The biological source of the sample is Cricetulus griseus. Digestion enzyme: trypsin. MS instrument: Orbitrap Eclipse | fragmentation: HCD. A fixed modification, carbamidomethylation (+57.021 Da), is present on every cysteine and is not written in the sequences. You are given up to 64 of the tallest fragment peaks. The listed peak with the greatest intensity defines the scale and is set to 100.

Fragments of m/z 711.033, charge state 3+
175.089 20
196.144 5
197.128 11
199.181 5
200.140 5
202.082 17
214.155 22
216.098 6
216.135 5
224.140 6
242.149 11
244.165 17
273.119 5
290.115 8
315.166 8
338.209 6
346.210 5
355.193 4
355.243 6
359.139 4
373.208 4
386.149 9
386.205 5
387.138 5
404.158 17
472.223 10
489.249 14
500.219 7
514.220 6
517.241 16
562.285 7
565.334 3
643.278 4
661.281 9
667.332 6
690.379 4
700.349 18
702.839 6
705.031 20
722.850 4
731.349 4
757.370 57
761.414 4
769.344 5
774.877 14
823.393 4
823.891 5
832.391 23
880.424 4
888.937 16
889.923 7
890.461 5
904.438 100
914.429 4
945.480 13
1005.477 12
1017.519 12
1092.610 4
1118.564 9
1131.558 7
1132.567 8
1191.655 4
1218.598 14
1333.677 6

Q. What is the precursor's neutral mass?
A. 2130.077 Da = 3 × (m/z − 1.00728).

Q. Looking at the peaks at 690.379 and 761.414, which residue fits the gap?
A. For a gap of 71.035, the match is alanine (A), with residue mass 71.037.

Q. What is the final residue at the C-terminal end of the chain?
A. Lysine (K)

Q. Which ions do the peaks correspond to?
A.
a2 214.16
b2-H2O 224.14
b2 242.15
b3-NH3 338.21
y3 346.21
y5 562.29
b5-H2O 565.33
y12++ 667.33
y6 690.38
prec-H2O+++ 705.03
y13-NH3++ 722.85
y13++ 731.35
y7 761.41
y14++ 774.88
y15-H2O++ 823.39
y15-NH3++ 823.89
y15++ 832.39
y16-NH3++ 880.42
y16++ 888.94
y8 890.46
y17++ 945.48
y9 1005.48
y10 1118.56
y12 1333.68

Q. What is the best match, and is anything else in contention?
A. QLLLDSQSQLDEAKSEAQK (confident)

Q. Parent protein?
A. Ribosome-binding protein 1 (I79_001876, G3GVX1), residues 1322 to 1340; it is shared, with other genes numbering 2.

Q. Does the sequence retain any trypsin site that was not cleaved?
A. 1 missed, following K14.

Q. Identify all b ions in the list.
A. b2.